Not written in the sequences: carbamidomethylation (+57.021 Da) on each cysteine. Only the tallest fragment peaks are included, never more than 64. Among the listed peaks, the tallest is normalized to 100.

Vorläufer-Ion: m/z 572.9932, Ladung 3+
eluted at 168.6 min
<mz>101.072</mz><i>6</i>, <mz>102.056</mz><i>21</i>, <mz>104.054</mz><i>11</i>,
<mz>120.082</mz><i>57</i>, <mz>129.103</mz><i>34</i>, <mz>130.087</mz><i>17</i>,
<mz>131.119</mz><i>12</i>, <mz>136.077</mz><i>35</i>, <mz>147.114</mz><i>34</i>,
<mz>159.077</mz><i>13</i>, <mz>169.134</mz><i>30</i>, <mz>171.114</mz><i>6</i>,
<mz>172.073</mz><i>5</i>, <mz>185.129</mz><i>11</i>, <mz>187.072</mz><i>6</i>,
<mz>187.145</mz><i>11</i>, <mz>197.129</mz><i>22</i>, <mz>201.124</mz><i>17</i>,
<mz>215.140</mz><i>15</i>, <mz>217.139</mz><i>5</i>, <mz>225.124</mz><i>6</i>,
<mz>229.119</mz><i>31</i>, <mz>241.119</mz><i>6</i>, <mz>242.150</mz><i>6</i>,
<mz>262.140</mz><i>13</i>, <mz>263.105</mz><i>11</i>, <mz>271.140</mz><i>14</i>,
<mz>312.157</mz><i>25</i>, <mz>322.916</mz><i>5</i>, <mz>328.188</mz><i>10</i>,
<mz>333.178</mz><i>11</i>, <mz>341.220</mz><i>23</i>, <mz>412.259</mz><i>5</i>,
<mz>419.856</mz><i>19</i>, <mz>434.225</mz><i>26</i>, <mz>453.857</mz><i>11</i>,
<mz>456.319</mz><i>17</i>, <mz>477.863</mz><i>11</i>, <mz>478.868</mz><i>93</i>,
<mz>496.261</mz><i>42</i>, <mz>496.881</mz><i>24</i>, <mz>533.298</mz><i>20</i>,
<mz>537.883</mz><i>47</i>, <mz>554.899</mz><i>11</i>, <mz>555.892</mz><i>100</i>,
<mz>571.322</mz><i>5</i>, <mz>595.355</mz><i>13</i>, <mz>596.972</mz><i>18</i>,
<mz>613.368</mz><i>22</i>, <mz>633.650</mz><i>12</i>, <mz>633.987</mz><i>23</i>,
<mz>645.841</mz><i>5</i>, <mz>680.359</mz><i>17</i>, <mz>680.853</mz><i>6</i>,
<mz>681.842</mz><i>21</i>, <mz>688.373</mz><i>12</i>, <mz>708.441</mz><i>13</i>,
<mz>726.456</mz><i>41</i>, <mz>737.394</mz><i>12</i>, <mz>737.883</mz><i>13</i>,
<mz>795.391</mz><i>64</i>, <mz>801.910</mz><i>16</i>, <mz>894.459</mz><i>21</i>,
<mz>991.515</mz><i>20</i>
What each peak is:
147.114 → y1
262.140 → y2
333.178 → y3
434.225 → y4
533.298 → y5
680.359 → y6
795.391 → y7
894.459 → y8
991.515 → y9
496.261 → y9++
172.073 → b2
271.140 → b3
613.368 → b6
726.456 → b7
412.259 → b8++
129.103 → y1-H2O
130.087 → y1-NH3
595.355 → b6-H2O
708.441 → b7-H2O
312.157 → int. PVD
456.319 → int. KITL
120.082 → F immonium
Putative peptide: NGVKITLPVDFVTADK
Estimated confidence: 0.99
PTMs: none | Bond coverage: 12 of 15 | Protein match: Phosphoglycerate kinase 1 (PGK1, P00558) | Location: 276-291 | Observed mass: 1715.958 Da | Order not fixed by the main ion series: N1-G2, K4-T6

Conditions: The biological source of the sample is Homo sapiens. Recorded for this sample: material: colorectal tissue, microdissected cells (FFPE); clinical group: adenoma. Enzymatic digestion was performed using trypsin. Fragmentation technique: HCD.